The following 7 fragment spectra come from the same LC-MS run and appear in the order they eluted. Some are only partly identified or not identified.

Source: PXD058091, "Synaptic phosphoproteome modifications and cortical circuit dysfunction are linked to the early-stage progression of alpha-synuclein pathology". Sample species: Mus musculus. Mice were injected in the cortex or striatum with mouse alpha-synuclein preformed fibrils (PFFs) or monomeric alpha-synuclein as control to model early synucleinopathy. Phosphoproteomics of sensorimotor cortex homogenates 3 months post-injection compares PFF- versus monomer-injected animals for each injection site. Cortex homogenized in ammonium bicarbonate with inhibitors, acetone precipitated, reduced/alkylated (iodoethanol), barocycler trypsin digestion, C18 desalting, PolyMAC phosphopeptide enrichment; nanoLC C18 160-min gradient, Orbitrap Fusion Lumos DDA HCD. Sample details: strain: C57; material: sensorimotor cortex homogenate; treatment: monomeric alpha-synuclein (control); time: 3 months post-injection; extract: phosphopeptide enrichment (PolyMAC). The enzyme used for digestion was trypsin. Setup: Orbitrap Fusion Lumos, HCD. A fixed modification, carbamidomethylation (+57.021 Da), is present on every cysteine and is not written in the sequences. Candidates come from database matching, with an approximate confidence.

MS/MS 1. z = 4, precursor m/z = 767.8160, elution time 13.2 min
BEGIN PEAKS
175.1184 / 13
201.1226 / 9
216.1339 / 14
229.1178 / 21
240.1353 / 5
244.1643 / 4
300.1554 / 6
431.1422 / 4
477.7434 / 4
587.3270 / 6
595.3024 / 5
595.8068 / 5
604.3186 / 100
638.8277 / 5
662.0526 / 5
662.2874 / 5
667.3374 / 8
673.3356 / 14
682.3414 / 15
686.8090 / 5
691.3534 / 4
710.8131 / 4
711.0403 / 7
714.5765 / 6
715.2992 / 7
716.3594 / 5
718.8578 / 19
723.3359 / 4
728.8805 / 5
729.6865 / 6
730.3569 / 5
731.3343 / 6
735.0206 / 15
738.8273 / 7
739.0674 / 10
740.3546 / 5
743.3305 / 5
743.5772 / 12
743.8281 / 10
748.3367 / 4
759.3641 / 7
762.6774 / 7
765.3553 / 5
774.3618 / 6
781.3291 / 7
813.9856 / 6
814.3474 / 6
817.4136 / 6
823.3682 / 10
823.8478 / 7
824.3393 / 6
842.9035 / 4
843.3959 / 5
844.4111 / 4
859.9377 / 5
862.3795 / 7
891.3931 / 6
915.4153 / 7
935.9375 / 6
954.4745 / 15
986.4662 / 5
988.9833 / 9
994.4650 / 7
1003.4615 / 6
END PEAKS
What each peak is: 175.1184 y1; 587.3270 y6; 716.3594 y7; 817.4136 y8; 954.4745 y9; 477.7434 y9^2; 604.3186 y11^2; 731.3343 y13^2; 229.1178 b2; 300.1554 b3; 595.8068 y11-17^2; 638.8277 y12-98^2; 682.3414 y13-98^2; 891.3931 y16-98^2; 740.3546 b7-18; 201.1226 a2; 216.1339 internal SK; 431.1422 internal EDEG
Possible sequences:
* IDASKNEEDEGHS[Phospho]NSS[Phospho]PRHTEAAAAQR via the M+1 peak: 55%
* IDAS[Phospho]KNEEDEGHSNSS[Phospho]PRHTEAAAAQR via the M+1 peak: 30%

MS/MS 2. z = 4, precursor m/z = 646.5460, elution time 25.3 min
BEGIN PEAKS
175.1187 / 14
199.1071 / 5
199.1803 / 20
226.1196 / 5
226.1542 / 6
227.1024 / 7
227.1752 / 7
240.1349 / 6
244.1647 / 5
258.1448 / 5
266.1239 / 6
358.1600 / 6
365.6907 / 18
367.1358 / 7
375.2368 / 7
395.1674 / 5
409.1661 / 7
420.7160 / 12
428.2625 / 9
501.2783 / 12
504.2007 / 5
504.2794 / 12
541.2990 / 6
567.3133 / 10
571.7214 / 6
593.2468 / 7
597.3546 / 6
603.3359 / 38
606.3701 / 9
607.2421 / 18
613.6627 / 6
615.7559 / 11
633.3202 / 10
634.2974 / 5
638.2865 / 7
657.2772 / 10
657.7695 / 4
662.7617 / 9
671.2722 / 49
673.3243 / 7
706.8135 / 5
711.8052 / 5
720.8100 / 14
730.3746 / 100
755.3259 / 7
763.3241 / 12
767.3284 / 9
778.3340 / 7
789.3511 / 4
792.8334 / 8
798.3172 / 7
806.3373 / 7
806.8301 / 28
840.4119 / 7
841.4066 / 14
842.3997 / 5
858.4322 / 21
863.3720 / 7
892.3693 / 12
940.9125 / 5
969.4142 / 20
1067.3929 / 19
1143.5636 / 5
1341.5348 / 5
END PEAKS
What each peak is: 175.1187 y1; 375.2368 y3; 504.2794 y4; 633.3202 y5; 730.3746 y6; 365.6907 y6^2; 858.4322 y7; 1143.5636 y10; 367.1358 b3; 504.2007 b4; 571.7214 b11^2; 607.2421 b12^2; 1341.5348 b13; 671.2722 b13^2; 720.8100 b14^2; 806.8301 b16^2; 863.3720 b17^2; 841.4066 y7-17; 420.7160 y7-18^2; 662.7617 b13-17^2; 711.8052 b14-18^2; 798.3172 b16-17^2; 199.1071 internal PE-28; 226.1196 internal QP; 227.1024 internal PE; 266.1239 internal HQ
Possible sequences:
* DNHHQGSHGDGAQVN[Deamidated]GIQPEEISR: 95%
Modifications: deamidation on N15
Monoisotopic mass: 2582.1494 Da
Precursor error: +2.1 ppm
Share of listed intensity explained: 54%
Residues whose order the peaks leave open: D1-H3, Q5-G11, N15-G16, I22-S23

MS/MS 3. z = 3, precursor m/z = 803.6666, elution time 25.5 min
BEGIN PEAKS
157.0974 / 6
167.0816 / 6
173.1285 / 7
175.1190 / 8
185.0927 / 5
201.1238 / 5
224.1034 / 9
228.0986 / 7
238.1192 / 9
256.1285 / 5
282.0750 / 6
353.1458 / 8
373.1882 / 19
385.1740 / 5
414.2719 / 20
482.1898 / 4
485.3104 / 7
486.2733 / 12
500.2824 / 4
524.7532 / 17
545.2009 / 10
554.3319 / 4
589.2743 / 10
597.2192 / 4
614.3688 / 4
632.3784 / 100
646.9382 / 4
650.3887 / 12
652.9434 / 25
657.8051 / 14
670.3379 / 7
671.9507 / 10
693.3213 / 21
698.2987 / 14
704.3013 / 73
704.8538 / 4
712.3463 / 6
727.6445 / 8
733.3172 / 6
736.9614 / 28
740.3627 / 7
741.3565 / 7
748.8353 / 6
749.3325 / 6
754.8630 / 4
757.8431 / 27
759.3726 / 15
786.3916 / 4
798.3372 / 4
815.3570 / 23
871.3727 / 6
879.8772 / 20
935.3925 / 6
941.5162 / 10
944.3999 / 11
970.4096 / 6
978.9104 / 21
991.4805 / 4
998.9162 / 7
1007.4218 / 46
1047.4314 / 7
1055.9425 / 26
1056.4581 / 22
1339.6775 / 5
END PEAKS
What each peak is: 175.1190 y1; 991.4805 y8; 524.7532 y9^2; 589.2743 y10^2; 657.8051 y11^2; 693.3213 y12^2; 757.8431 y13^2; 815.3570 y14^2; 879.8772 y15^2; 944.3999 y16^2; 736.9614 y19^3; 201.1238 b2; 748.8353 y13-18^2; 749.3325 y13-17^2; 871.3727 y15-17^2; 935.3925 y16-18^2; 978.9104 y17-98^2; 1007.4218 y18-98^2; 1055.9425 y19-98^2; 173.1285 a2
Possible sequences:
* LSPGS[Phospho]EEDEAHEGCSRENLGR: 99%
Modifications: phosphorylation on S5
Monoisotopic mass: 2407.9700 Da
Precursor error: +3.3 ppm
Share of listed intensity explained: 38%
Residues whose order the peaks leave open: L1-S2, P3-S5, C14-G20

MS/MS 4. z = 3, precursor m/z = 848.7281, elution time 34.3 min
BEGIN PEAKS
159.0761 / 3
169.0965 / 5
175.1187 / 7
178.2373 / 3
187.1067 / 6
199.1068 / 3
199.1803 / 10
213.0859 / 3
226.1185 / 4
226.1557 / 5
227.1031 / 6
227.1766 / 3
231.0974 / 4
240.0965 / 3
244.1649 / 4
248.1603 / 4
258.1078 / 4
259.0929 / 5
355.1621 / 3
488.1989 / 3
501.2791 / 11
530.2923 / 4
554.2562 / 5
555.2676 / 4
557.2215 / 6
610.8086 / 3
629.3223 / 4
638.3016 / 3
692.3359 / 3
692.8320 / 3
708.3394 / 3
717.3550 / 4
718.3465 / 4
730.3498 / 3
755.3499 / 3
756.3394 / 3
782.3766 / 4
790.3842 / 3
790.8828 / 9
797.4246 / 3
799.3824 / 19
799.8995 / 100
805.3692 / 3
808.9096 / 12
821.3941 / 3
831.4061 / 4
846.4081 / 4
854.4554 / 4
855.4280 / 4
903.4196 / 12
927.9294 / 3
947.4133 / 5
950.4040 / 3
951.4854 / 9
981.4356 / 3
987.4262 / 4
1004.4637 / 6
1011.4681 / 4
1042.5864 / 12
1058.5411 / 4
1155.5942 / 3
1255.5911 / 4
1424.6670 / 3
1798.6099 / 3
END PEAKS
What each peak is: 175.1187 y1; 501.2791 y4; 717.3550 y6; 846.4081 y7; 903.4196 y8; 1004.4637 y9; 227.1766 b2; 1058.5411 b10; 987.4262 y9-17; 199.1803 a2
Possible sequences:
* IISANGCKVDNSS[Phospho]LTGESEPQTR via the M+1 peak: 45%
* IISANGCKVDNS[Phospho]SLTGESEPQTR via the M+1 peak: 40%

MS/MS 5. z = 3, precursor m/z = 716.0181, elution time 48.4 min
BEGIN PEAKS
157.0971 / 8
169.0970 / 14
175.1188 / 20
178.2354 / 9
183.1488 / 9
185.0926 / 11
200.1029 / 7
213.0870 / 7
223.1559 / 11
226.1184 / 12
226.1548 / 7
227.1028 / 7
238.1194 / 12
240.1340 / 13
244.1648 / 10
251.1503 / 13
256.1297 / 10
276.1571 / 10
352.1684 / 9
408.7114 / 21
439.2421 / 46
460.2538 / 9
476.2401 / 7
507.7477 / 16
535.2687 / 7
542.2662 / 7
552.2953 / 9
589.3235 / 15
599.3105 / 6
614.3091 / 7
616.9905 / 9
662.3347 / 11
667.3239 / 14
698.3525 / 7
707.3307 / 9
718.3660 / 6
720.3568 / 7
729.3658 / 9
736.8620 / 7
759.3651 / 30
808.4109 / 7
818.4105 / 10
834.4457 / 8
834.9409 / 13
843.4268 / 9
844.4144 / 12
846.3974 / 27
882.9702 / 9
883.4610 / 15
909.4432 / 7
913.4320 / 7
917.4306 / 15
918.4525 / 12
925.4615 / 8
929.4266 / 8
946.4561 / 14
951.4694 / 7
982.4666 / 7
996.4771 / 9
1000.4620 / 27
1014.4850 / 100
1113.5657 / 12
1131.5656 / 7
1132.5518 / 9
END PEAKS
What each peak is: 175.1188 y1; 460.2538 y4; 759.3651 y7; 846.3974 y8; 917.4306 y9; 1014.4850 y10; 507.7477 y10^2; 844.4144 b7; 1131.5656 b10; 996.4771 y10-18; 439.2421 b4-98; 913.4320 b8-18; 1000.4620 b9-18; 1113.5657 b10-18; 157.0971 internal VG; 169.0970 internal PA; 185.0926 internal SP; 200.1029 internal AQ; 238.1194 internal PAS-18; 256.1297 internal PAS
Possible sequences:
* RAQT[Phospho]PPISSLPASPSDEVGR via the M+1 peak: 90%
Modifications: phosphorylation on T4
Monoisotopic mass: 2144.0263 Da
Share of listed intensity explained: 49%
Residues whose order the peaks leave open: R1-I7, S8-L10, P14-D16, E17-G19

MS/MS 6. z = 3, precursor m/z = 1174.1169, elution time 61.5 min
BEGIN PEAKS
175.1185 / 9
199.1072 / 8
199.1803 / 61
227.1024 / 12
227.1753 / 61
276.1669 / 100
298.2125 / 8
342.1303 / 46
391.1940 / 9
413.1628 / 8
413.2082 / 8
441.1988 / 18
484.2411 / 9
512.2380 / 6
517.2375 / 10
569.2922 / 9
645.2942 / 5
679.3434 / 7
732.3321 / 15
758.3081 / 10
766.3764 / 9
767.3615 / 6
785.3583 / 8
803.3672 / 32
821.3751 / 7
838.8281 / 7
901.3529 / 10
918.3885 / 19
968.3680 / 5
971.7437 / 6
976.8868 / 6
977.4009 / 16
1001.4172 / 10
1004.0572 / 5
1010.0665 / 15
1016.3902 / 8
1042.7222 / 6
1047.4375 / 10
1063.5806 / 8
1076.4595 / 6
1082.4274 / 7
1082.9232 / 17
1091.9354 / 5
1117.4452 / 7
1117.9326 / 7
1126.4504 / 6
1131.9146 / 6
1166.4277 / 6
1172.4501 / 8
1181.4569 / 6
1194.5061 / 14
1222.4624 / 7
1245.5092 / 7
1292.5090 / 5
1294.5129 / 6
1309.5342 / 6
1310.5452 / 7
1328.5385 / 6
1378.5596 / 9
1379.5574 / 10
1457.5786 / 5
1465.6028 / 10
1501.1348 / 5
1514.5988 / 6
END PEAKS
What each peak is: 175.1185 y1; 276.1669 y2; 391.1940 y3; 227.1753 b2; 298.2125 b3; 517.2375 y5-98; 645.2942 y6-98; 732.3321 y7-98; 803.3672 y8-98; 918.3885 y9-98; 1047.4375 y10-98; 1194.5061 y11-98; 1309.5342 y12-98; 1063.5806 b10-98; 199.1803 a2; 199.1072 internal PE-28; 227.1024 internal PE; 342.1303 internal PED; 441.1988 internal PEDV; 569.2922 internal PEDVK; 1310.5452 y12-98 M+1
Possible sequences:
* LLAPEDVKQS[Phospho]PDEFCHS[Phospho]DFEDASQGS[Phospho]DTR: 80%

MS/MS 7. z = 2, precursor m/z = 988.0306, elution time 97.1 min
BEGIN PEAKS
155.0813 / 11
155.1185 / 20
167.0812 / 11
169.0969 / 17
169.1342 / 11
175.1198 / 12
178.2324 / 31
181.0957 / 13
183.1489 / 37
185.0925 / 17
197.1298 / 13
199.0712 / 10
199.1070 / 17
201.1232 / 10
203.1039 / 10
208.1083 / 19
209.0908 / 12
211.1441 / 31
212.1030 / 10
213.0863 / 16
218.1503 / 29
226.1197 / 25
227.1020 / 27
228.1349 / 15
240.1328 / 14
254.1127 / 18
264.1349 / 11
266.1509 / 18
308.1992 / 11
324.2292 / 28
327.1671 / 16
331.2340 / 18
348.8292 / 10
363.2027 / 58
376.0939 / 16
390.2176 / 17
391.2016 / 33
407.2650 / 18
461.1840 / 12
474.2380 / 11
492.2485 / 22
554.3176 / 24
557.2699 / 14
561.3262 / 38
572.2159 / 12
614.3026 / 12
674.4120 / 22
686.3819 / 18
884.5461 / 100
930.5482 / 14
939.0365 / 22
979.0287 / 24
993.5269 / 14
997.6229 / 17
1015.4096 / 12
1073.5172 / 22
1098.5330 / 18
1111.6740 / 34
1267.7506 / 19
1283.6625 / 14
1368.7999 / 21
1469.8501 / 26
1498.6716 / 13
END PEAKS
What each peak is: 218.1503 y2; 331.2340 y3; 561.3262 y5; 674.4120 y6; 884.5461 y8; 997.6229 y9; 1111.6740 y10; 1267.7506 y12; 1368.7999 y13; 1469.8501 y14; 226.1197 b2; 201.1232 y2-17; 208.1083 b2-18; 209.0908 b2-17; 376.0939 b3-17; 993.5269 b10-98; 1073.5172 b10-18; 1283.6625 b12-18; 939.0365 prec-98^2; 979.0287 prec-18^2; 324.2292 internal IPI; 554.3176 internal PIITE
Possible sequences:
* QPS[Phospho]ITTGVNIPIITELAK: 95%
* QPSIT[Phospho]TGVNIPIITELAK: 5%
Modifications: phosphorylation on S3
Monoisotopic mass: 1974.0439 Da
Precursor error: +1.4 ppm
Share of listed intensity explained: 44%
Residues whose order the peaks leave open: Q1-P2, S3-I4, G7-V8, P11-I12, T14-E15, A17-K18